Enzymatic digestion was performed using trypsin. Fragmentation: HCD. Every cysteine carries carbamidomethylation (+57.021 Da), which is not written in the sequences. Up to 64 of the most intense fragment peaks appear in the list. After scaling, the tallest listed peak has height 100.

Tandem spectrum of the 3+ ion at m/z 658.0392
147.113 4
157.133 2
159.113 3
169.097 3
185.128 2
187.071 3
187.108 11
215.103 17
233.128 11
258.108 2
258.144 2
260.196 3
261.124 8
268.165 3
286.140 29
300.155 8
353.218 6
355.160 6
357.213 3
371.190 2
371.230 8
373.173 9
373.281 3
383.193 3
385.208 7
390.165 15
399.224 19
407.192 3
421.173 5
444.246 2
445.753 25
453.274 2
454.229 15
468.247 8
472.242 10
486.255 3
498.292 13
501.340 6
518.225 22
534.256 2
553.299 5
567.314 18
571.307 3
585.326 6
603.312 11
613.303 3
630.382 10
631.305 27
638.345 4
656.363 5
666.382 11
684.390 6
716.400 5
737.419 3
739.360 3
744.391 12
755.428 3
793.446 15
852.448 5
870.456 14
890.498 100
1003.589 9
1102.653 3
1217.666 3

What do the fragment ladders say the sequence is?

The neutral mass calculated from the precursor m/z 658.0392 and charge 3+ is 1971.096 Da.

Series: y; read from: C-terminus; start: water plus a proton (19.018):
y1 147.113: +128.095 = K
y2 260.196: +113.083 = L/I
y3 373.281: +113.085 = L/I
y4 501.340: +128.059 = Q
y5 630.382: +129.042 = E
y6 793.446: +163.064 = Y
y7 890.498: +97.052 = P
y8 1003.589: +113.091 = L/I
y9 1102.653: +99.064 = V
Subtract the last y ion from the whole peptide (MH+): 869.45 = a gap that this step does not resolve

Beginning at a proton (1.007), read the b ions from the N-terminus:
b2 215.103: +214.096 = possibly D + V
b3 286.140: +71.037 = A
b4 399.224: +113.084 = L/I
b5 498.292: +99.068 = V
b6 585.326: +87.034 = S
b7 684.390: +99.064 = V
b8 755.428: +71.038 = A
b9 870.456: +115.028 = D

Combined: (214.096 Da)ALVSVADVLPYEQLLK. These steps give only the mass of each gap. Leu and Ile weigh the same, so both are written L.

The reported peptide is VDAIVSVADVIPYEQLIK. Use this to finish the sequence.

VD accounts for the 214.096 gap (calc. 214.095).
Peptide mass: 1971.093 Da (calculated).

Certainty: 0.99
Fragment assignments: y1 147.113, AI-CO internal 157.133, AI internal 185.128, DA internal 187.071, a2 187.108, b2 215.103, PY-CO internal 233.128, EQ internal 258.108, a3 258.144, y2 260.196, PY internal 261.124, b3 286.140, DAI internal 300.155, VSVA internal 357.213, EQL internal 371.190, a4 371.230, SVAD internal 373.173, y3 373.281, VADV internal 385.208, PYE internal 390.165, b4 399.224, YEQ internal 421.173, y7++ 445.753, b5 498.292, y4 501.340, PYEQ internal 518.225, YEQL internal 534.256, b6-H2O 567.314, b6 585.326, y5 630.382, PYEQL internal 631.305, b7-H2O 666.382, b7 684.390, b8-H2O 737.419, PYEQLI internal 744.391, b8 755.428, y6 793.446, b9-H2O 852.448, b9 870.456, y7 890.498, y8 1003.589, y9 1102.653